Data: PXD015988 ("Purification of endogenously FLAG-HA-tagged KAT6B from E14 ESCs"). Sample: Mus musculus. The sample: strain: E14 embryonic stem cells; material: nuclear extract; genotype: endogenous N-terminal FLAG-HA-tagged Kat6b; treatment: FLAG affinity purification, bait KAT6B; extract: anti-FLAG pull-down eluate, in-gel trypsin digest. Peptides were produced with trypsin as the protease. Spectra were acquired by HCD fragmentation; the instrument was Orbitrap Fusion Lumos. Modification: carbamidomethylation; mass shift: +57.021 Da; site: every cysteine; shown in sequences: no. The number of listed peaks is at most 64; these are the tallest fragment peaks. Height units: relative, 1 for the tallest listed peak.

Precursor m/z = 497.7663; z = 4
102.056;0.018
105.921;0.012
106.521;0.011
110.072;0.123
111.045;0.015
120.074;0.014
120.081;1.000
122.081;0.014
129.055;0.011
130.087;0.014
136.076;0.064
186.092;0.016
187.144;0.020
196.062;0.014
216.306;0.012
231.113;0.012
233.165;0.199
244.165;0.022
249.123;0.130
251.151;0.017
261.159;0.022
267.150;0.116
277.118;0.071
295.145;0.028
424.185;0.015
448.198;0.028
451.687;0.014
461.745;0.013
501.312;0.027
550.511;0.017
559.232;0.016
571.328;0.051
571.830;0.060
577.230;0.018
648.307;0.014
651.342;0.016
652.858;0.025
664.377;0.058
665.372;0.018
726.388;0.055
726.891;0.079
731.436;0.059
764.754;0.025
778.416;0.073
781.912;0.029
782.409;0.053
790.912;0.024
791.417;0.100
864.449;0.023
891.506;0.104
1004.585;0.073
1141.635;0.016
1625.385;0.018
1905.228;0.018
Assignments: 244.165 y2+, 501.312 y4+, 664.377 y5+, 778.416 y6+, 891.506 y7+, 1004.585 y8+, 1141.635 y9+, 571.328 y9++, 652.858 y10++, 726.388 y11++, 790.912 y12++, 864.449 y13++, 261.159 b2+, 130.087 y1-NH3+, 781.912 y12-H2O++, 782.409 y12-NH3++, 233.165 a2+, 249.123 internal-FE-CO, 251.151 internal-HL, 267.150 internal-FF-CO, 277.118 internal-FE, 295.145 internal-FF, 424.185 internal-FFE, 448.198 internal-FYH, 102.056 imm E, 110.072 imm H, 120.081 imm F, 136.076 imm Y, 571.830 y9++ isotope, 726.891 y11++ isotope
Top hit: LFFEFYHLLNYTRPK
Estimated probability: 99%
Chemical formula: C99H138N22O22
Theoretical neutral mass: 1987.0356 Da
Backbone bonds with an ion: 11 of 14
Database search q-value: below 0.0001
Protein: DNA (cytosine-5)-methyltransferase 3B (Dnmt3b, O88509)
Protein positions: 677-691
Precursor neutral mass: 1987.036 Da
Order not shown by the fragments: L1-F2, T12-R13, P14-K15